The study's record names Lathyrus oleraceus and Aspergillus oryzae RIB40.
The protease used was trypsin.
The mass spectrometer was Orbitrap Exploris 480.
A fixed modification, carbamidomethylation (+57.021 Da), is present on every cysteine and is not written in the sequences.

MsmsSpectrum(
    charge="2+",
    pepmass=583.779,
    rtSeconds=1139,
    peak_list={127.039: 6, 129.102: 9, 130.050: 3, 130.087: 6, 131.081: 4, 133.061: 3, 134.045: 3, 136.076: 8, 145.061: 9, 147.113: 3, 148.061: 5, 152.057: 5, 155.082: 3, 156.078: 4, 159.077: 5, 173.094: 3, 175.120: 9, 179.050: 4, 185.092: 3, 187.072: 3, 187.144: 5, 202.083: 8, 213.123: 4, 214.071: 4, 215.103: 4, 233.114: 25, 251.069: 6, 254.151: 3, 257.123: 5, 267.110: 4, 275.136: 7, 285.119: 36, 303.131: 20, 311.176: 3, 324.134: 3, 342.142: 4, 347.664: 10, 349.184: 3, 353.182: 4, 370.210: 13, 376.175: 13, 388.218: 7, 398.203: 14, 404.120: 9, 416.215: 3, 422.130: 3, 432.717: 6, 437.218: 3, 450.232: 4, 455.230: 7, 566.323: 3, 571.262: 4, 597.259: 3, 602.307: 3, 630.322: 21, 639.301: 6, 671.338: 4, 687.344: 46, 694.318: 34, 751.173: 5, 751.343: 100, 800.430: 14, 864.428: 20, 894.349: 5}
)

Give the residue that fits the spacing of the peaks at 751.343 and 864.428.
Here the gap is 113.085, a match for leucine or isoleucine (L/I) with its residue mass of 113.084.

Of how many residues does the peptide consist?
Residue count: 12.

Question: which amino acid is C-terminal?
It is arginine (R).

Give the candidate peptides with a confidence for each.
SGGTIGPM[+15.9949]TSSR
ID confidence: 99%

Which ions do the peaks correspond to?
751.34 [y7], 687.34 [y7-CH4SO], 285.12 [b4-H2O], 694.32 [y6], 630.32 [y6-CH4SO], 303.13 [b4], 864.43 [y8], 398.20 [b5-H2O], 800.43 [y8-CH4SO], 376.18 [y7²⁺], 347.66 [y6²⁺], 175.12 [y1], 145.06 [b2], 202.08 [b3], 275.14 [a4], 388.22 [a5], 455.23 [b6-H2O], 432.72 [y8²⁺], 159.08 [int. GT], 131.08 [int. GT-CO], 450.23 [y4], 349.18 [y3], 416.22 [b5], 155.08 [int. GP]

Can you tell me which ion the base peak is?
m/z 751.343: y7, the last 7 residues (GPMTSSR), charge 1+.

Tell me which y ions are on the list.
y1, y3, y4, y6, y7 and y8.